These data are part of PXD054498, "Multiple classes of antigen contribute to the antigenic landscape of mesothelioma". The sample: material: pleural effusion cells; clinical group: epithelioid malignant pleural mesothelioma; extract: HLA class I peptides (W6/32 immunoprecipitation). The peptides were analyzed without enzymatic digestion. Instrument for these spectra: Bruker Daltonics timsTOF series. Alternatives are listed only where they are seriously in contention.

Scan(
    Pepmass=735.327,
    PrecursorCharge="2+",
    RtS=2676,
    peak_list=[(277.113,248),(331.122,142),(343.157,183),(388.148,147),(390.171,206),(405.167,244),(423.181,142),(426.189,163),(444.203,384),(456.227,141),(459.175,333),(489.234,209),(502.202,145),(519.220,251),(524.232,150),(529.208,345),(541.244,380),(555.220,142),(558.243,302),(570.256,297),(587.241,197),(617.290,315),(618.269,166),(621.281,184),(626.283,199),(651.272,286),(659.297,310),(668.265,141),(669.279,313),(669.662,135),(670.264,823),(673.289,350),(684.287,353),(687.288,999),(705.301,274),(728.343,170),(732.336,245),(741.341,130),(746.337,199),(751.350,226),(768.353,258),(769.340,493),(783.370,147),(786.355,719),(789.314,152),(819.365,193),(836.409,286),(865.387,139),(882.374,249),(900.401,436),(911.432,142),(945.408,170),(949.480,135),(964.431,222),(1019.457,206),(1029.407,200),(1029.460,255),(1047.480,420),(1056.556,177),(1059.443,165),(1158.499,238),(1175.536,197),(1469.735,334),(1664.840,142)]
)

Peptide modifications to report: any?
Nope.

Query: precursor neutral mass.
1468.639 Da, from (m/z − 1.00728) × 2.

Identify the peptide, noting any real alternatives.
DINTDGAVNFQEF (confidence 0.99)

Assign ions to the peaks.
423.18	y3
570.26	y4
684.29	y5
783.37	y6
911.43	y8
343.16	b3
444.20	b4
687.29	b7
786.36	b8
900.40	b9
1047.48	b10
1175.54	b11
277.11	y2-H2O
405.17	y3-H2O
836.41	y7-H2O
426.19	b4-H2O
541.24	b5-H2O
669.28	b7-H2O
670.26	b7-NH3
768.35	b8-H2O
769.34	b8-NH3
882.37	b9-H2O
1029.46	b10-H2O
1158.50	b11-NH3
659.30	a7
331.12	int NTD
388.15	int NTDG
390.17	int NFQ
519.22	int NFQE

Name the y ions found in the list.
y3, y4, y5, y6 and y8.

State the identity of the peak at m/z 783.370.
m/z 783.370 is due to y6, that is, the last 6 residues (VNFQEF), charge 1+.

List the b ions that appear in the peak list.
b3, b4, b7, b8, b9, b10 and b11.

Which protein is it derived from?
Protein S100-A8 (S100A8, P05109), residues 59 to 71.